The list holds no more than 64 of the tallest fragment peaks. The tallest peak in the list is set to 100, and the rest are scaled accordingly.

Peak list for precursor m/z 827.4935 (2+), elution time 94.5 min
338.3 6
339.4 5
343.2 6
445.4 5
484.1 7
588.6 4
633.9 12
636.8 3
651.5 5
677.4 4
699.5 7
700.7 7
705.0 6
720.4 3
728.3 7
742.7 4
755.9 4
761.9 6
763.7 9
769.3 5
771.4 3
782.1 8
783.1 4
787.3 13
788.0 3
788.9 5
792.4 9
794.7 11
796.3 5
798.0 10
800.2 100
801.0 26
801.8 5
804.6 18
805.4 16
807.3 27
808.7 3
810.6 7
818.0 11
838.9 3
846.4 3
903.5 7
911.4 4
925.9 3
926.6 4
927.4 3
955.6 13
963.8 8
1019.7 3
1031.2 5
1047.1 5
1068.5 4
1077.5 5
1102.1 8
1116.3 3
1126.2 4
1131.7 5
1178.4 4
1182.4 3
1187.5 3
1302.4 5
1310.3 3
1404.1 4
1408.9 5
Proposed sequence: SGEDLLIKVPVGTVVK (fairly high, 90%)
Molecular formula: C75H132N18O23
Intensity explained: 7%
Backbone bonds with an ion: 3 of 15
Protein's organism: Eubacterium maltosivorans
Neutral mass: 1652.972 Da
Order taken from the database: S1-I7, K8-V9, P10-V14, V15-K16
What each peak is: {"955.6": "b9", "699.5": "y7", "728.3": "b7", "1408.9": "b14", "926.6": "y9"}

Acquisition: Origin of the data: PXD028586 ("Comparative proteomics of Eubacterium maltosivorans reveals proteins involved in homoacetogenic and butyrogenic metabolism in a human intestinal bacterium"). The sample was obtained from Eubacterium maltosivorans. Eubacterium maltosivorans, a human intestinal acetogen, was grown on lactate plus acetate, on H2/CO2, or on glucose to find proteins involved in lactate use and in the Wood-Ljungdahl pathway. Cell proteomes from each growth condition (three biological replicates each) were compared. Protease: trypsin. Fragment spectra were generated by CID and measured on LTQ Orbitrap. MS2 resolution: low (0.5 m/z tolerance).